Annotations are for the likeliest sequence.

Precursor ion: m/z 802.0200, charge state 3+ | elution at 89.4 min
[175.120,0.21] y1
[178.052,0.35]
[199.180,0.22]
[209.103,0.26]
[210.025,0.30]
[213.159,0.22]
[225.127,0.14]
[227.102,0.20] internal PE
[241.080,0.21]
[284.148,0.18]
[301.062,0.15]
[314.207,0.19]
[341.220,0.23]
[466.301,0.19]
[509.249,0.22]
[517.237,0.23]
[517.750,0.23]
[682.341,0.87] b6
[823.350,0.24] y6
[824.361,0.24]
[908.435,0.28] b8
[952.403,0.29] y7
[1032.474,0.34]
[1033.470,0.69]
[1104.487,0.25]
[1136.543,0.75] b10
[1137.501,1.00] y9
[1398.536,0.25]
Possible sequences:
1. RNWGPAPEVEMGQEDEEQFR	highly likely, 90%
Modifications: none; Formula: C102H150N30O36S; Calculated monoisotopic mass: 2403.0550 Da; Source protein: Exportin-2 (xpo-2, Q965V4); Species: Caenorhabditis elegans; Precursor neutral mass: 2403.038 Da; Order not fixed by the main ion series: R1-A6, P7-E8, V9-E10, G12-Q13, D15-F19

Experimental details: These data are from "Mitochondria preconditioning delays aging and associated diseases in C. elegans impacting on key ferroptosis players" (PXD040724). The biological source of the sample is Caenorhabditis elegans. Digestion was done with trypsin. Spectrometer: Q Exactive.